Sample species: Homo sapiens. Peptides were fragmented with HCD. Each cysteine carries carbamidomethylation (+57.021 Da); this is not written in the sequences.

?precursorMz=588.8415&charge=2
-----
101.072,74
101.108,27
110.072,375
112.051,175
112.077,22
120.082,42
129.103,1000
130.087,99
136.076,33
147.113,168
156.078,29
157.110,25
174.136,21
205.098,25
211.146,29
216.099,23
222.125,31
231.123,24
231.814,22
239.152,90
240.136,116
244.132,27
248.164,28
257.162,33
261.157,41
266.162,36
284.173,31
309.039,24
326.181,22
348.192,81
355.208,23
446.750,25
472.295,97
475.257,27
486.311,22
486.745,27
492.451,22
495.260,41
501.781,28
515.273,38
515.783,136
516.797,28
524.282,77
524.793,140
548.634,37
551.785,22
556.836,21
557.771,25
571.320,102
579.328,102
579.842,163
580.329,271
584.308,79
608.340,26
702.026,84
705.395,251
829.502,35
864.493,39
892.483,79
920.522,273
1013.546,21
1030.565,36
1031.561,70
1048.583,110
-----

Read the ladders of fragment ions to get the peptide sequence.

The precursor ion at m/z 588.8415 carries charge 2+, so its neutral mass is 1175.668 Da.

The y series is read from the C-terminus and starts from water plus a proton (19.018):
y1 147.113: +128.095 = K
y2 261.157: +114.044 = N
y3 348.192: +87.035 = S
y4 495.260: +147.068 = F
y5 608.340: +113.080 = L/I
y6 705.395: +97.055 = P
y8 920.522: +215.127 = a gap, perhaps K + S
y9 1048.583: +128.061 = Q
What is left from the last y ion to MH+: 128.09 = K

With a proton (1.007) as the starting point, the b ladder from the N-terminus reads:
b2 257.162: +256.155 = a gap, perhaps K + Q
b4 472.295: +215.133 = a gap, perhaps K + S
b ion 829.502: +357.207 = an unread stretch
b ion 1030.565: +201.063 = a gap, perhaps N + S
End of the b ladder to MH+ - H2O: 128.10 = K

Putting the steps together: KQ<215.133>PLFSNK. This is not a full sequence. L stands for leucine or isoleucine, which have the same mass.

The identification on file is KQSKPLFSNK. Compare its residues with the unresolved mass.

215.133 Da is SK, whose residues add up to 215.127.
Whole peptide: calculated 1175.666 Da, measured 1175.668.

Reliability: very strong
Fragment assignments:
mz,ion
101.072,immonium Q
101.108,a1+
120.082,immonium F
129.103,y1-H2O+
130.087,y1-NH3+
147.113,y1+
211.146,int PL
216.099,int QS
239.152,b2-H2O+
240.136,b2-NH3+
244.132,y2-NH3+
257.162,b2+
261.157,y2+
326.181,b3-H2O+
348.192,y3+
472.295,b4+
486.311,int KPLF
495.260,y4+
515.783,b9++
524.793,y9++
579.842,p-H2O++
580.329,p-NH3++
608.340,y5+
705.395,y6+
829.502,b7+
920.522,y8+
1013.546,b9-NH3+
1030.565,b9+
1031.561,y9-NH3+
1048.583,y9+